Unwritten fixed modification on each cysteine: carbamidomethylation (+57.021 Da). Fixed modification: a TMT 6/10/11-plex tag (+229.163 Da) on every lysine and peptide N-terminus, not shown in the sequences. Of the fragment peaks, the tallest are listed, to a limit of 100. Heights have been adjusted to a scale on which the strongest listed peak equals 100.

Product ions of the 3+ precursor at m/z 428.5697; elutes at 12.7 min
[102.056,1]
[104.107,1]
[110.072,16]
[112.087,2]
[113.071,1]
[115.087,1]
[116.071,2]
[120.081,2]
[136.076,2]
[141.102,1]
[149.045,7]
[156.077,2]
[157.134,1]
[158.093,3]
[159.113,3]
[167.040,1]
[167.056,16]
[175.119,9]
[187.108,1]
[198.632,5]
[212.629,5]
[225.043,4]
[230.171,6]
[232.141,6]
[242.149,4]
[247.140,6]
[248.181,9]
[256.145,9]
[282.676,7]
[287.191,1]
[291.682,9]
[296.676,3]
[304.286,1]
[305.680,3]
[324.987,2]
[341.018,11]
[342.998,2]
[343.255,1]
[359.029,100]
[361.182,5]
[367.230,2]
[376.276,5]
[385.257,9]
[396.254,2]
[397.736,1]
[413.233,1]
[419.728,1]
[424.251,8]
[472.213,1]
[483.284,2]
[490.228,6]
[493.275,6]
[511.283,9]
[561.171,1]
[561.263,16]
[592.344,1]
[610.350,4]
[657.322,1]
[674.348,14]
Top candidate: GHSVLAEEGR 0.99
PTMs: only the fixed ones
Formula: C51[13C]4H91N16[15N]O18
Error: +3.1 ppm
Explained intensity: 41%
Bonds covered: 9 of 9
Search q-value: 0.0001
Protein: Glutamate-rich 3 (Erich3, A0A8I6G9B4)
Order taken from the database: none
Fragment matches: 175.119 y1, 232.141 y2, 361.182 y3, 490.228 y4, 561.263 y5, 674.348 y6, 287.191 b1, 424.251 b2, 212.629 b2(2+), 511.283 b3, 256.145 b3(2+), 610.350 b4, 305.680 b4(2+), 397.736 b6(2+), 158.093 y1-NH3, 472.213 y4-H2O, 657.322 y6-NH3, 493.275 b3-H2O, 247.140 b3-H2O(2+), 592.344 b4-H2O, 296.676 b4-H2O(2+), 396.254 a2, 483.284 a3, 102.056 imm(E), 110.072 imm(H), 112.087 imm(R-NH3), 230.171 intact tag

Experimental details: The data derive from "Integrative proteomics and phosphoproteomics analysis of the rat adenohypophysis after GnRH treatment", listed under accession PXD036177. Organism: Rattus norvegicus. Conditions of this sample: material: adenohypophysis; multiplexed conditions: negative control and GnRH (gonadorelin) treated. enzyme=trypsin. For these measurements the instrument was Q Exactive HF and fragmentation was done by HCD.